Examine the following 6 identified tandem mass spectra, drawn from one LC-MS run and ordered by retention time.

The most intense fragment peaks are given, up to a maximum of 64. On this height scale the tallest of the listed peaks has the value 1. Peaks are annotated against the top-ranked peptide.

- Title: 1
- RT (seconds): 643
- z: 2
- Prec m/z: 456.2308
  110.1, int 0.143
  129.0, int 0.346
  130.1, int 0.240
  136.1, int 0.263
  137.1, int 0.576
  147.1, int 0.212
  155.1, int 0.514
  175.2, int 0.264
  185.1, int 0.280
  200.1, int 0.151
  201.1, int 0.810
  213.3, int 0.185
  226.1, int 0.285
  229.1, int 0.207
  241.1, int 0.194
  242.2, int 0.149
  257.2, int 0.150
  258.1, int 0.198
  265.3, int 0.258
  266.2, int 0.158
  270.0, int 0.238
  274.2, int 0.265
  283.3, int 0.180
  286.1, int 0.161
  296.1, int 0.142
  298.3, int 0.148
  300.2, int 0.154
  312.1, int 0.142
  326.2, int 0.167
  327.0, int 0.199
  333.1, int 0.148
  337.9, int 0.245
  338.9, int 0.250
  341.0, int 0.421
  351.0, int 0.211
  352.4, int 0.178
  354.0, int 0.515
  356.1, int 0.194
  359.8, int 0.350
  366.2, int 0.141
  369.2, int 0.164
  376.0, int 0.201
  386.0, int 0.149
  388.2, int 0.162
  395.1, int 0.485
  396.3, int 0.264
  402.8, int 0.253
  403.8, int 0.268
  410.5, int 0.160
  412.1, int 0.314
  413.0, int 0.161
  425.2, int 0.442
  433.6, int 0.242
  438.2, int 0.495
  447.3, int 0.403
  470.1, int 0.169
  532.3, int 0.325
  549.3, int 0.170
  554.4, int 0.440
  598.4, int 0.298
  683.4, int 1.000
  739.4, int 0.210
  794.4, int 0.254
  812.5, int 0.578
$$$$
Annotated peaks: y1 +K[+8.0142] 155.1 | y2 +Q 283.3 | y3 +A 354.0 | y4 +A 425.2 | y4++ 213.3 | y5 +E 554.4 | y6 +E 683.4 | y7 +E 812.5 | b2 +VE 229.1 | y1-H2O 137.1 | y2-H2O 265.3 | b7-H2O 739.4 | a2 201.1 | parent-H2O++ 447.3
Top candidate: VEEEAAQK[+8.0142]
Assignment confidence: secure, 99%
Next best: none
PTMs: a heavy SILAC label on K8
Explained intensity: 36%

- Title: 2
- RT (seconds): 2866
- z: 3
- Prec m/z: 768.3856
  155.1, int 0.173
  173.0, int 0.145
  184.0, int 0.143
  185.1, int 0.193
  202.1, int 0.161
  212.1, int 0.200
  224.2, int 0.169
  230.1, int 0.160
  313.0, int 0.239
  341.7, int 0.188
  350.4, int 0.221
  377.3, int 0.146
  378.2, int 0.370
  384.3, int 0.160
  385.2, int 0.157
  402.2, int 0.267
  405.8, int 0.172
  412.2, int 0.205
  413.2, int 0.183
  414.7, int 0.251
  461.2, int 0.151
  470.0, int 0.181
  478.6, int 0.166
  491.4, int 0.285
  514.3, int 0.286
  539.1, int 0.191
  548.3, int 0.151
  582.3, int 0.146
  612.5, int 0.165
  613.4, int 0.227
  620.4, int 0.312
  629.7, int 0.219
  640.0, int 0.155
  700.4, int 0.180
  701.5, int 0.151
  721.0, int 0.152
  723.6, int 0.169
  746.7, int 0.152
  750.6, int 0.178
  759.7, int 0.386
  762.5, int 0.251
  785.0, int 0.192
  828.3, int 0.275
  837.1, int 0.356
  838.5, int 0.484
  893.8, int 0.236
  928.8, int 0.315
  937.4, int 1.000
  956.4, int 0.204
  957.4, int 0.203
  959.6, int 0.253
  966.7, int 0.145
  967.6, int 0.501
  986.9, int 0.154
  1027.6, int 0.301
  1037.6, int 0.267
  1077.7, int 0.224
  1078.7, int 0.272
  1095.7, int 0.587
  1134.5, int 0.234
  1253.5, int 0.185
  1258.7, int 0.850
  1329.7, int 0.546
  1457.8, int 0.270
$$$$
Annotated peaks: y1 +K[+8.0142] 155.1 | y3 +SK[+8.0142] 378.2 | y4 +I 491.4 | y5 +E 620.4 | y6++ +F 384.3 | y7 +A 838.5 | y8 +E 967.6 | y9 +Q 1095.7 | y9++ 548.3 | y10 +Y 1258.7 | y11 +A 1329.7 | y12 +Q 1457.8 | y14++ +SQ 837.1 | y15++ +N 893.8 | y16++ +S 937.4 | y18++ +TV 1037.6 | b2 +QT 230.1 | y9-H2O 1077.7 | y9-NH3 1078.7 | b2-H2O 212.1 | b4-H2O 412.2 | b6-H2O 613.4 | b7-H2O 700.4 | b9-H2O 956.4 | b10-H2O++ 514.3 | a2 202.1 | a4 402.2 | parent-H2O+++ 762.5
Top candidate: QTTVSNSQQAYQEAFEISK[+8.0142]K[+8.0142]
Assignment confidence: secure, 99%
Next best: none
PTMs: a heavy SILAC label on K19 and a heavy SILAC label on K20
Explained intensity: 57%

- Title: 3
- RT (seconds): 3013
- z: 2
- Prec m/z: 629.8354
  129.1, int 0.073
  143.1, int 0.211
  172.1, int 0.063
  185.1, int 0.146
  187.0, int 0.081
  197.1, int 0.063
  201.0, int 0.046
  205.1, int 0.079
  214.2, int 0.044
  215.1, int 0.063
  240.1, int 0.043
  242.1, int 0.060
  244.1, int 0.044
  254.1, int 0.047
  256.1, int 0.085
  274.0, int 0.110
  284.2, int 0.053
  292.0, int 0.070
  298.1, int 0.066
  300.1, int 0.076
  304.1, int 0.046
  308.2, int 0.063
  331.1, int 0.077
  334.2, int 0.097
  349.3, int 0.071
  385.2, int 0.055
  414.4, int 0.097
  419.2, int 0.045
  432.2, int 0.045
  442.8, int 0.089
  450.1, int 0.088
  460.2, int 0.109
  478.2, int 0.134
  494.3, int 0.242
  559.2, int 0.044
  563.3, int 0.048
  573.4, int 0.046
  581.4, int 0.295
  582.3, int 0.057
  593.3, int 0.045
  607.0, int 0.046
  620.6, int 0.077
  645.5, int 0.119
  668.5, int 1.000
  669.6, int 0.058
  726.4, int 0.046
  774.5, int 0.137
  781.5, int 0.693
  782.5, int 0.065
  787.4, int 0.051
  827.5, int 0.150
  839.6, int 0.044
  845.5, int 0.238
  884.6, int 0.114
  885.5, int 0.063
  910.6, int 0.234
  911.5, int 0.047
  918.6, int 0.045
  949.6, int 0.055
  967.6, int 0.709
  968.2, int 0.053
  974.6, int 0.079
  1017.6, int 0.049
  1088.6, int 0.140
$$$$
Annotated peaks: y1 +R[+10.0083] 185.1 | y2 +I 298.1 | y4 +PV 494.3 | y5 +S 581.4 | y6 +S 668.5 | y7 +I 781.5 | y8 +E 910.6 | y9 +G 967.6 | b3 +SGF 292.0 | b4 +G 349.3 | b5 +E 478.2 | y9-H2O 949.6 | b3-H2O 274.0 | b4-H2O 331.1 | b5-H2O 460.2 | b6-H2O 573.4 | y5 iso1 582.3 | y6 iso1 669.6 | y7 iso1 782.5 | y8 iso1 911.5
Top candidate: SGFGEISSPVIR[+10.0083]
Assignment confidence: secure, 99%
Next best: none
PTMs: a heavy SILAC label on R12
Explained intensity: 56%

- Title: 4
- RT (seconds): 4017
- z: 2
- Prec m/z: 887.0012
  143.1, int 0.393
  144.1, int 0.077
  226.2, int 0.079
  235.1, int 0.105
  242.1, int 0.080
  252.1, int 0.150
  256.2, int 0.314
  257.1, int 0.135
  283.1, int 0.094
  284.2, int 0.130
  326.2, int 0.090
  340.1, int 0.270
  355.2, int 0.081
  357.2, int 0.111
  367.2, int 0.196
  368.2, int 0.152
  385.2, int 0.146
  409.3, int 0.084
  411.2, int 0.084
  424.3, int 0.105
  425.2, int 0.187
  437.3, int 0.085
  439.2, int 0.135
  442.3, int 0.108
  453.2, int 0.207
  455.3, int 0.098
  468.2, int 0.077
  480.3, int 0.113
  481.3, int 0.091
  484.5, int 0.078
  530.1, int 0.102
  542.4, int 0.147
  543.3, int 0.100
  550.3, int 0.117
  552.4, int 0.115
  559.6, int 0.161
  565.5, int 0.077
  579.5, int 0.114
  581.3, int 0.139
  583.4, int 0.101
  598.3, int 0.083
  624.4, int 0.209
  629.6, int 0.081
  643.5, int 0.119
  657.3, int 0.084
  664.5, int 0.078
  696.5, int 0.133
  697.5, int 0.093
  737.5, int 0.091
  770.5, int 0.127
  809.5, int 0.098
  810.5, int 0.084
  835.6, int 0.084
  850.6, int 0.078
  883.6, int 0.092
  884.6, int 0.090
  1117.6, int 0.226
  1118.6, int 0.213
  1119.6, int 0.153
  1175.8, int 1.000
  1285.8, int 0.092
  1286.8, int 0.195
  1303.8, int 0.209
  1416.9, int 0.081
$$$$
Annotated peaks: y2 +PK[+8.0142] 252.1 | y4 +TA 424.3 | y6 +SL 624.4 | y7 +I 737.5 | y8 +L 850.6 | y11 +PDL 1175.8 | y12 +Q 1303.8 | y13 +I 1416.9 | b5 357.2 | b7 +IQ 598.3 | y2-NH3 235.1 | y12-H2O 1285.8 | y12-NH3 1286.8 | b3-NH3 226.2 | b4-NH3 283.1 | b5-NH3 340.1 | b6-NH3 453.2 | b7-NH3 581.3 | a6 442.3
Top candidate: GNAGGIQPDLLISLTAPK[+8.0142]
Assignment confidence: secure, 98%
Next best: none
PTMs: a heavy SILAC label on K18
Explained intensity: 38%

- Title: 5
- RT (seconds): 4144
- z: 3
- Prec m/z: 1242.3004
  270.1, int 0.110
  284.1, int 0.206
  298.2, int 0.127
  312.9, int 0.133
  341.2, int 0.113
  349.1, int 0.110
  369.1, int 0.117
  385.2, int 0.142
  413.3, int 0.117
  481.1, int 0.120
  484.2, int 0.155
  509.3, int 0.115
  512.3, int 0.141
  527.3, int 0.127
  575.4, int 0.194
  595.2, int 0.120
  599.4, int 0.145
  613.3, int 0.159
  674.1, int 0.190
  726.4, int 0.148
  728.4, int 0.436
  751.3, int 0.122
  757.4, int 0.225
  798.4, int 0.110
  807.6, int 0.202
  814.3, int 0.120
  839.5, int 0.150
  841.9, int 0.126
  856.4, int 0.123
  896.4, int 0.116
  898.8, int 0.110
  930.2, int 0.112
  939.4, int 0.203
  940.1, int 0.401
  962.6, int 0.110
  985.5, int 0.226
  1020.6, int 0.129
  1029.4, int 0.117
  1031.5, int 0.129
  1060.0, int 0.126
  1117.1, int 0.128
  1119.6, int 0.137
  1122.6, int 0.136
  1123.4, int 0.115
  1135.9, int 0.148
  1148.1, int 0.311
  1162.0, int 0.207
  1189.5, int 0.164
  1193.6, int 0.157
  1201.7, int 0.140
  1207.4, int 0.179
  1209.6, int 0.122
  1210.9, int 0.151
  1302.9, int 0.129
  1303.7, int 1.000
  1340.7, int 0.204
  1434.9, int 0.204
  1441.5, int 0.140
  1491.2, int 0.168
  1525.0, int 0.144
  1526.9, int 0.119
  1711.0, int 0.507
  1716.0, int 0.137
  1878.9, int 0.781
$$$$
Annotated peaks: y3 +LSR[+10.0083] 385.2 | y4 +V 484.2 | y7 +ATT 757.4 | y9 +LD 985.5 | y10 +H 1122.6 | y11 +A 1193.6 | y12 +F 1340.7 | y16 1711.0 | y18 +PA 1878.9 | y18++ 940.1 | y22++ 1162.0 | y25++ +PAD 1303.7 | y27++ +YV 1434.9 | y28++ +I 1491.2 | y29++ +A 1526.9 | b10 1020.6 | b11 +V 1119.6 | b4-H2O 341.2 | b6-H2O 527.3 | b8-H2O 726.4 | y15++ or y23-H2O+++ 807.6 | y10 iso1 1123.4
Top candidate: GSITSVQAIYVPADDLTDPAPATTFAHLDATTVLSR[+10.0083]
Assignment confidence: probable, 90%
Next best: none
PTMs: a heavy SILAC label on R36
Explained intensity: 47%

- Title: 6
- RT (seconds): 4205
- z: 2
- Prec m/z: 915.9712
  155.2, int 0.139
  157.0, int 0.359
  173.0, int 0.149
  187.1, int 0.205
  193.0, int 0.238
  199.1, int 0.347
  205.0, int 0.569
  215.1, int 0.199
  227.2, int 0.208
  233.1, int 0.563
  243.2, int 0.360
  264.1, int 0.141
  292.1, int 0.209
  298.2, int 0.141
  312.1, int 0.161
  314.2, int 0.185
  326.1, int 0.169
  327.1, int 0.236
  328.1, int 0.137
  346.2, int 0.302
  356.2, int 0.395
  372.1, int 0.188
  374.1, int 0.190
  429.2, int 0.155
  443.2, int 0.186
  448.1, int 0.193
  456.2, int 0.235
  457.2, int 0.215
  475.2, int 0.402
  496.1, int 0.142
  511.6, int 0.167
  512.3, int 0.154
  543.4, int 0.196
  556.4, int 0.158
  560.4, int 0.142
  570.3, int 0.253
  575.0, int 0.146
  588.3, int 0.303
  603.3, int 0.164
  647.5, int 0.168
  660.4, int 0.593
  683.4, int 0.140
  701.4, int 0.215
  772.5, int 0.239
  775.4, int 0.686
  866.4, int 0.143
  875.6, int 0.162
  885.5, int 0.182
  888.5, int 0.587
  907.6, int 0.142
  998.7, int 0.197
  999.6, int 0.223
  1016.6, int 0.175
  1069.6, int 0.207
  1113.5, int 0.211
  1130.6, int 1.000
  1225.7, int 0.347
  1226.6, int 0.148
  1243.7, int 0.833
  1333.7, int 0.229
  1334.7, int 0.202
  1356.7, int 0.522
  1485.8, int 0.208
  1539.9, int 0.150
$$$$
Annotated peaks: y1 +K[+8.0142] 155.2 | y3 +AT 327.1 | y4 +E 456.2 | y5 +F 603.3 | y6 +G 660.4 | y7 +D 775.4 | y8 +L 888.5 | y9 +Q 1016.6 | y10 +N 1130.6 | y11 +L 1243.7 | y12 +L 1356.7 | y13 +E 1485.8 | b2 +TM 233.1 | b3 +L 346.2 | b4 +E 475.2 | b5 +L 588.3 | b6 +L 701.4 | y9-NH3 999.6 | y10-NH3 1113.5 | b2-H2O 215.1 | b5-H2O 570.3 | b6-H2O 683.4 | a2 205.0 | a5 560.4
Top candidate: TMLELLNQLDGFEATK[+8.0142]
Assignment confidence: secure, 99%
Next best: none
PTMs: a heavy SILAC label on K16
Explained intensity: 53%

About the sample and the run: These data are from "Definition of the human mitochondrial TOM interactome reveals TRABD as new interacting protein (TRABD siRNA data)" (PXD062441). Taxonomy: Homo sapiens. The sample: strain: HEK293 Flp-In T-REx; material: whole cell lysate; medium: SILAC DMEM high glucose with 10% dialyzed FBS; time: 72 h after siRNA transfection; silac mix: TRABD siRNA versus non-targeting siRNA. Digestion was done with trypsin. The spectra come from Orbitrap Ascend, and fragmentation was by HCD. MS2 resolution: low (0.5 m/z tolerance).